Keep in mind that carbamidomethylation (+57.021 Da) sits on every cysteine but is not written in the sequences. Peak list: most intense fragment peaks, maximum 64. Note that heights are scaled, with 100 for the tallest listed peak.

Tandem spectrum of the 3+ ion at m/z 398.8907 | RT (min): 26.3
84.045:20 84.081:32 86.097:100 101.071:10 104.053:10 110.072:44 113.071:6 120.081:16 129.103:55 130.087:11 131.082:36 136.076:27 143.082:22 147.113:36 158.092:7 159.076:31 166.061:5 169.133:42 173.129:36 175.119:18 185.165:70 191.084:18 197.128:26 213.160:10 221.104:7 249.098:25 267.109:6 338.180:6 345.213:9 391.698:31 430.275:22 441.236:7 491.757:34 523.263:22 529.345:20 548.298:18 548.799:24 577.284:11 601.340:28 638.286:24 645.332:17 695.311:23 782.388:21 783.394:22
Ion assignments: 84.05: Q-NH3 immonium, 84.08: K-NH3 immonium, 86.10: L/I immonium, 101.07: Q immonium, 110.07: H immonium, 129.10: y1-H2O, 130.09: y1-NH3, 147.11: y1, 185.17: a2, 213.16: b2, 338.18: internal-TVH, 391.70: y6++, 441.24: y7++, 491.76: y8++, 548.30: y9++, 548.80: y9++ iso1, 645.33: y5, 782.39: y6
Match: VLTVHNQQQK (prob. 0.99)
Chemical formula: C51H87N17O16
Matched intensity: 51%
Cleavages seen: 6 of 9
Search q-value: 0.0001
Observed mass: 1193.650 Da
Residues the ladder does not order: N6-Q9

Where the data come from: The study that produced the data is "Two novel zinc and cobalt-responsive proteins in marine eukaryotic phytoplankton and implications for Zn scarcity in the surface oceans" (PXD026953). Sample details: organism: Thalassiosira pseudonana; strain: CCMP1335; material: whole cells; treatment: zinc added (no cobalt); time: log phase; medium: EDTA-buffered trace metal seawater medium. Enzymatic digestion was performed using trypsin. The instrument used was Q Exactive.